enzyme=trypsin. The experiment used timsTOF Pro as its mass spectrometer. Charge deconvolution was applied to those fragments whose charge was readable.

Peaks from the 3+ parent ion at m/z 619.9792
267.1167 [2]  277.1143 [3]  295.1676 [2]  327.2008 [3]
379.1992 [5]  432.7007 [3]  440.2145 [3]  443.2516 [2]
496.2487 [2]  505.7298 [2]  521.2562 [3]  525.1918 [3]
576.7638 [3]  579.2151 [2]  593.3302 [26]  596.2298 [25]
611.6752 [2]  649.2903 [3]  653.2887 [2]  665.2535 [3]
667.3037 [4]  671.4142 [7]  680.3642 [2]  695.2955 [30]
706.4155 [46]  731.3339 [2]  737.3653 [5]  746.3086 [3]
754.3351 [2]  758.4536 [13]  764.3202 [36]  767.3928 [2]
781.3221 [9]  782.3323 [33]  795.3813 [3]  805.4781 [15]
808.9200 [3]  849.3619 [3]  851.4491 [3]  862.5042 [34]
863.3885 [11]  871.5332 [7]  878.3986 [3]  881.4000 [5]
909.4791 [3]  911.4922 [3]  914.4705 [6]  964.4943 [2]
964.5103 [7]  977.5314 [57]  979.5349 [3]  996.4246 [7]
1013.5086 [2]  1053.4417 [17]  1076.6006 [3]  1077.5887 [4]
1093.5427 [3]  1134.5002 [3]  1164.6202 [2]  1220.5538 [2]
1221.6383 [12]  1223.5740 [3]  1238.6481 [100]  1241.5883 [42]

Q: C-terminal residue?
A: It is lysine (K).

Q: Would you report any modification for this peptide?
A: Yes (hydroxyisobutyrylation on K13).

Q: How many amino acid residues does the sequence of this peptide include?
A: It contains 16 residues.

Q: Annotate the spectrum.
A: 977.5314 (y8), 706.4155 (y5), 764.3202 (b7-H2O), 862.5042 (y7), 782.3323 (b7), 695.2955 (b6), 593.3302 (y4), 596.2298 (b5), 1053.4417 (b10), 805.4781 (y6), 863.3885 (b8-H2O), 996.4246 (b9), 881.4000 (b8), 379.1992 (y3), 667.3037 (a6), 576.7638 (b11++), 525.1918 (b4), 1134.5002 (b11-H2O), 1076.6006 (y9), 754.3351 (a7)

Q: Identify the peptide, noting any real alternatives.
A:
1) EHEEAVSVDGVLK[hydroxyisobutyryl]TMK, 0.90

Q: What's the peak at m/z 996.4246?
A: The annotation at m/z 996.4246 is b9, which stands for the first 9 residues (EHEEAVSVD), charge 1+.